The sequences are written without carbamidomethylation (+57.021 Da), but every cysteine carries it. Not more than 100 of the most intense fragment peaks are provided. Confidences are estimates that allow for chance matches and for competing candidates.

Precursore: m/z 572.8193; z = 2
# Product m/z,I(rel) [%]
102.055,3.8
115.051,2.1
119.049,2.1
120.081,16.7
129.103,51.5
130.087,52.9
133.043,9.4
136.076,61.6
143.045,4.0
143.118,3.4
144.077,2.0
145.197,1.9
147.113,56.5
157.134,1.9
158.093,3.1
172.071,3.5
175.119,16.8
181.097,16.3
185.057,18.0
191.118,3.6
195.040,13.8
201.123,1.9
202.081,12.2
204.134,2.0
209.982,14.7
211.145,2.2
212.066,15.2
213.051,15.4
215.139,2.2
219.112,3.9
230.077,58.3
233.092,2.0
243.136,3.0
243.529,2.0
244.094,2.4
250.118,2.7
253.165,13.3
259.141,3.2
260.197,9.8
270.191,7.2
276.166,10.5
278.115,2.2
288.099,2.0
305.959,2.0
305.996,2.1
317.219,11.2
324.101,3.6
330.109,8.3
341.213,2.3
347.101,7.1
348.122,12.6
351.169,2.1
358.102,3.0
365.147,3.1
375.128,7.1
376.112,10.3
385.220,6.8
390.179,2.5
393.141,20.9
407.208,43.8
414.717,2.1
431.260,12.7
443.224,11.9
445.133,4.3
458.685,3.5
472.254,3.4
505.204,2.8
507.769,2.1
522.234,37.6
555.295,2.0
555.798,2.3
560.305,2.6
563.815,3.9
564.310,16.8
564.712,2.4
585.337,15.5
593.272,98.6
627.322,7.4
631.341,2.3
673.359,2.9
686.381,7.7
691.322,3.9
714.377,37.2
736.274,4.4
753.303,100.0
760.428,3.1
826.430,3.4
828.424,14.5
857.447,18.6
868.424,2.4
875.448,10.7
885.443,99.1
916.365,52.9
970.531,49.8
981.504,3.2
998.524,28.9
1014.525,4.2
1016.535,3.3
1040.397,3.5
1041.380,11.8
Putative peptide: LRDSIENGIK, probability 0.99
Theoretical neutral mass: 1143.6248 Da
Matched intensity: 41%
Cleavages seen: 8 of 9
From protein: Coenzyme A disulfide reductase (CoA-disulfide reductase) (CoADR) (CD630_17970, Q187A7)
Organism: Clostridioides difficile
Ions assigned:
885.443 b8
147.113 y1
130.087 y1-NH3
129.103 y1-H2O
970.531 a9
714.377 b6
998.524 b9
857.447 y8-H2O
564.310 precursor-NH3^2+
585.337 b5
828.424 b7
253.165 b2-NH3
431.260 y4
443.224 b8^2+
317.219 y3
875.448 y8
260.197 y2
686.381 a6
270.191 b2
385.220 b3
1014.525 y9-NH3
563.815 precursor-H2O^2+
102.055 E immonium
472.254 b4
981.504 b9-NH3
760.428 y7
560.305 y5
868.424 b8-NH3
507.769 y9-NH3^2+
414.717 b7^2+
Looks chimeric with: DNYCADMTR, 2+, precursor 573.22. Ions: y1 175.119, b2 230.077, y2 276.166, b3 393.141, y3 407.208, y4 522.234, y5 593.272, y6 753.303, y7 916.365

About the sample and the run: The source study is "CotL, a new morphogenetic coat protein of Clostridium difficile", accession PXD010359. Sample: Clostridioides difficile 630. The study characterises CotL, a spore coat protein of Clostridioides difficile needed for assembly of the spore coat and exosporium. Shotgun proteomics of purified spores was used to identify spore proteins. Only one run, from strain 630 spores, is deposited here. Conditions of this sample: strain: 630; material: spores; extract: total spore proteins, urea 8 M. Enzyme: trypsin. Mass spectrometer: Q Exactive HF. Fragmentation method: HCD.